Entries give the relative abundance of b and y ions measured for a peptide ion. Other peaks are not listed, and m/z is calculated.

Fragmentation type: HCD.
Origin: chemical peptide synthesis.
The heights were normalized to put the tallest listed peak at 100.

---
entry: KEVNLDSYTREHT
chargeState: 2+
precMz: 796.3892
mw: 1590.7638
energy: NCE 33
msms:
  120.066: 13  # y1
  257.124: 57  # y2
  258.145: 64  # b2
  357.213: 100  # b3
  386.167: 20  # y3
  471.256: 16  # b4
  542.268: 27  # y4
  584.340: 12  # b5
  618.286: 8  # y10(2+)
  643.316: 39  # y5
  667.820: 9  # y11(2+)
  699.367: 14  # b6
  732.342: 12  # y12(2+)
  806.379: 29  # y6

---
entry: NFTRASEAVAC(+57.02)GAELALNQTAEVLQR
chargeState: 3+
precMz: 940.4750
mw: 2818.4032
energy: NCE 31
msms:
  175.119: 41  # y1
  262.119: 6  # b2
  303.178: 46  # y2
  339.172: 3  # b6(2+)
  403.693: 3  # b7(2+)
  416.262: 79  # y3
  439.212: 22  # b8(2+)
  488.746: 23  # b9(2+)
  515.330: 52  # y4
  519.267: 6  # b4
  524.265: 25  # b10(2+)
  590.305: 8  # b5
  604.280: 10  # b11(2+)
  621.844: 2  # y11(2+)
  632.791: 28  # b12(2+)
  644.373: 35  # y5
  668.309: 26  # b13(2+)
  677.337: 9  # b6
  715.410: 55  # y6
  732.830: 38  # b14(2+)
  789.372: 10  # b15(2+)
  806.379: 21  # b7
  816.457: 71  # y7
  824.891: 8  # b16(2+)
  877.416: 40  # b8
  881.433: 3  # b17(2+)
  944.516: 45  # y8
  976.485: 84  # b9
  1002.484: 7  # b19(2+)
  1047.522: 59  # b10
  1058.559: 100  # y9
  1171.643: 65  # y10
  1207.552: 21  # b11
  1242.680: 55  # y11
  1264.574: 10  # b12
  1335.611: 12  # b13
  1355.764: 15  # y12
  1464.654: 22  # b14
  1484.807: 10  # y13
  1577.738: 9  # b15
  1612.865: 4  # y15
  1648.775: 10  # b16
  1761.859: 6  # b17

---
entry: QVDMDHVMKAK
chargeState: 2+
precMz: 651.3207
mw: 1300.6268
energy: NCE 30
msms:
  147.113: 66  # y1
  218.150: 55  # y2
  228.134: 24  # b2
  343.161: 8  # b3
  346.245: 24  # y3
  357.210: 18  # y6(2+)
  477.285: 44  # y4
  480.244: 21  # y8(2+)
  537.757: 30  # y9(2+)
  576.354: 21  # y5
  578.268: 6  # b10(2+)
  587.291: 27  # y10(2+)
  713.413: 49  # y6
  726.288: 7  # b6
  825.356: 19  # b7
  828.440: 31  # y7
  956.396: 8  # b8
  959.480: 25  # y8
  1074.507: 100  # y9
  1173.575: 16  # y10

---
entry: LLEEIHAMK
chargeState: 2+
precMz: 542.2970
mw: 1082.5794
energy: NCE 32
msms:
  147.113: 10  # y1
  227.175: 39  # b2
  243.628: 1  # y4(2+)
  278.153: 6  # y2
  300.170: 1  # y5(2+)
  349.190: 13  # y3
  356.218: 5  # b3
  364.692: 1  # y6(2+)
  368.205: 1  # b6(2+)
  403.724: 1  # b7(2+)
  429.213: 5  # y7(2+)
  469.244: 1  # b8(2+)
  485.261: 6  # b4
  485.755: 23  # y8(2+)
  486.249: 32  # y4
  598.345: 1  # b5
  599.333: 17  # y5
  728.376: 27  # y6
  735.404: 2  # b6
  806.441: 3  # b7
  857.419: 100  # y7
  937.481: 2  # b8
  970.503: 24  # y8

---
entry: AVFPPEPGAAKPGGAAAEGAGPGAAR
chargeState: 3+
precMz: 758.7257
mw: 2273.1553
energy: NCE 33
msms:
  171.113: 42  # b2
  175.119: 12  # y1
  236.137: 3  # y5(2+)
  246.156: 3  # y2
  264.648: 2  # y6(2+)
  300.167: 10  # y7(2+)
  317.193: 1  # y3
  318.181: 14  # b3
  374.215: 1  # y4
  415.234: 4  # b4
  428.717: 1  # y10(2+)
  471.267: 12  # y5
  528.289: 27  # y6
  599.326: 12  # y7
  605.302: 24  # y15(2+)
  641.329: 3  # b6
  656.347: 57  # y8
  669.350: 11  # y16(2+)
  704.868: 4  # y17(2+)
  740.387: 3  # y18(2+)
  768.898: 5  # y19(2+)
  785.390: 29  # y9
  817.424: 100  # y20(2+)
  856.427: 26  # y10
  873.944: 2  # b20(2+)
  881.945: 8  # y21(2+)
  927.464: 15  # y11
  930.472: 54  # y22(2+)
  978.998: 63  # y23(2+)
  979.492: 74  # b23(2+)
  998.501: 4  # y12
  1052.532: 3  # y24(2+)
  1055.523: 4  # y13
  1112.544: 8  # y14
  1209.597: 74  # y15
  1337.692: 5  # y16
  1408.729: 3  # y17
  1479.766: 1  # y18
  1536.788: 1  # y19
  1633.840: 3  # y20

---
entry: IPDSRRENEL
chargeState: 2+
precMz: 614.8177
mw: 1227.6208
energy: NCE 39
msms:
  132.102: 4  # y1
  211.144: 3  # b2
  427.728: 4  # b7(2+)
  452.236: 74  # y7(2+)
  509.749: 7  # y8(2+)
  549.270: 6  # b9(2+)
  558.276: 100  # y9(2+)
  660.331: 2  # y5
  1018.491: 2  # y8
  1115.544: 2  # y9

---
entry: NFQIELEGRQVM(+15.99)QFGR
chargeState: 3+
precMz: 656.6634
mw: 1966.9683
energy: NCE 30
msms:
  175.119: 4  # y1
  262.119: 14  # b2
  390.177: 23  # b3
  503.261: 5  # b4
  519.269: 2  # y8(2+)
  547.780: 17  # y9(2+)
  612.301: 17  # y10(2+)
  654.303: 2  # y5
  668.843: 32  # y11(2+)
  733.364: 68  # y12(2+)
  789.906: 100  # y13(2+)
  795.391: 2  # b13(2+)
  853.936: 79  # y14(2+)

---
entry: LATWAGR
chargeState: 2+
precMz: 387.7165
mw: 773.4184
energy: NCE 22
msms:
  175.119: 5  # y1
  185.128: 38  # b2
  232.140: 5  # y2
  245.132: 4  # y4(2+)
  286.176: 7  # b3
  295.656: 24  # y5(2+)
  303.178: 29  # y3
  331.174: 1  # y6(2+)
  489.257: 35  # y4
  590.305: 100  # y5
  661.342: 33  # y6

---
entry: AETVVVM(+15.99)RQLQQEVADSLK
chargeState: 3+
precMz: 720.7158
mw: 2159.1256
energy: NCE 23
msms:
  147.113: 7  # y1
  201.087: 34  # b2
  302.135: 23  # b3
  347.229: 5  # y3
  401.203: 17  # b4
  445.235: 4  # y8(2+)
  500.271: 12  # b5
  515.771: 5  # b9(2+)
  533.293: 9  # y5
  572.313: 8  # b10(2+)
  632.361: 11  # y6
  636.342: 13  # b11(2+)
  700.372: 19  # b12(2+)
  707.886: 12  # y12(2+)
  761.404: 10  # y7
  764.893: 10  # b13(2+)
  781.404: 35  # y13(2+)
  830.938: 70  # y14(2+)
  880.472: 100  # y15(2+)
  889.463: 14  # y8
  907.459: 7  # b16(2+)
  930.006: 27  # y16(2+)
  980.530: 56  # y17(2+)
  1017.521: 11  # y9
  1030.535: 4  # b9
  1130.605: 6  # y10

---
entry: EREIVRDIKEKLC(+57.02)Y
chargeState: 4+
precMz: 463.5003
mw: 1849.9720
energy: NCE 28
msms:
  182.081: 13  # y1
  342.112: 2  # y2
  380.556: 1  # b9(3+)
  392.227: 1  # b6(2+)
  415.194: 1  # b3
  420.718: 6  # y6(2+)
  423.570: 1  # b10(3+)
  449.741: 100  # b7(2+)
  455.196: 1  # y3
  466.268: 2  # b11(3+)
  477.260: 39  # y7(2+)
  479.603: 1  # y11(3+)
  503.963: 4  # b12(3+)
  506.283: 6  # b8(2+)
  528.278: 1  # b4
  557.307: 24  # b13(3+)
  570.330: 3  # b9(2+)
  583.291: 2  # y4
  634.852: 1  # b10(2+)
  698.899: 1  # b11(2+)
  712.333: 9  # y5
  755.441: 1  # b12(2+)
  840.428: 2  # y6

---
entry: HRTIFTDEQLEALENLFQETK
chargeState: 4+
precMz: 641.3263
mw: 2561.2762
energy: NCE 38
msms:
  147.113: 22  # y1
  248.160: 17  # y2
  294.167: 4  # b2
  326.669: 4  # y5(2+)
  328.187: 3  # b5(2+)
  377.203: 14  # y3
  378.711: 3  # b6(2+)
  436.225: 37  # b7(2+)
  500.746: 36  # b8(2+)
  505.262: 19  # y4
  508.299: 9  # b4
  564.775: 100  # b9(2+)
  621.317: 37  # b10(2+)
  652.330: 45  # y5
  655.367: 11  # b5
  685.839: 43  # b11(2+)
  721.357: 36  # b12(2+)
  756.415: 6  # b6
  765.414: 14  # y6
  842.420: 3  # b14(2+)
  871.442: 21  # b7
  879.457: 22  # y7
  1000.485: 21  # b8
  1008.500: 14  # y8
  1121.584: 4  # y9
  1128.543: 18  # b9
  1192.621: 5  # y10
  1241.627: 4  # b10

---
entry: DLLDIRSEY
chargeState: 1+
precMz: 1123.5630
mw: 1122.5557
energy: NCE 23
msms:
  457.229: 1  # b4
  554.257: 3  # y4
  570.313: 1  # b5
  667.341: 100  # y5
  726.414: 5  # b6
  782.368: 2  # y6
  813.446: 1  # b7
  895.452: 1  # y7
  942.489: 13  # b8
  1008.536: 35  # y8